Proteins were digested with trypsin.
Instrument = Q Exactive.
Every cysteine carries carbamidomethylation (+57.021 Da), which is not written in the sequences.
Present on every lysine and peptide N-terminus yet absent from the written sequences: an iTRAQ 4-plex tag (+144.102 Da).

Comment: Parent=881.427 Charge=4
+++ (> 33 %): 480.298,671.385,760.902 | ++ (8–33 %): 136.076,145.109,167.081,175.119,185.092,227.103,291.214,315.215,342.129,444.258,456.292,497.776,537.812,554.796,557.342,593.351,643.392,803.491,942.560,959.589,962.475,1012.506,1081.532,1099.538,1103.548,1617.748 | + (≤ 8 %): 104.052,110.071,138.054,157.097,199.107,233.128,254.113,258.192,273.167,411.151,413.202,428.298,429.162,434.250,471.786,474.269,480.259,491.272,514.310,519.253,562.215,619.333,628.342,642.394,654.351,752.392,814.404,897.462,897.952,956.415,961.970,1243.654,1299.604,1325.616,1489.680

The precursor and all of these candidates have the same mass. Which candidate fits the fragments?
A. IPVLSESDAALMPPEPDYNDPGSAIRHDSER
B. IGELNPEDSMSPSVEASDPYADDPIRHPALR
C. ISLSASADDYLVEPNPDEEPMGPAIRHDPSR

Answer B: IGELNPEDSMSPSVEASDPYADDPIRHPALR.

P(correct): 99%
Assigned peaks: 104.052 Imm-M, 110.071 Imm-H, 136.076 Imm-Y, 145.109 tag ion, 157.097 int(SP-CO), 167.081 int(SP-H2O), 175.119 y1, 185.092 int(SP), 199.107 int(PE-CO), 227.103 int(PE), 258.192 b1, 315.215 b2, 342.129 int(PED), 413.202 int(PSVE), 429.162 int(PEDS), 444.258 b3, 456.292 y4, 471.786 y8-NH3++, 480.298 y8++, 537.812 y9++, 557.342 b4, 562.215 int(PYADD), 593.351 y5, 643.392 a5, 654.351 b5-NH3, 671.385 b5, 752.392 y13-NH3++, 760.902 y13++, 942.560 y8-NH3, 959.589 y8, 961.970 y17++, 962.475 y17++ iso1, 1012.506 b8, 1081.532 b9-H2O, 1099.538 b9, 1103.548 y20++, 1243.654 y11-NH3, 1299.604 b11-H2O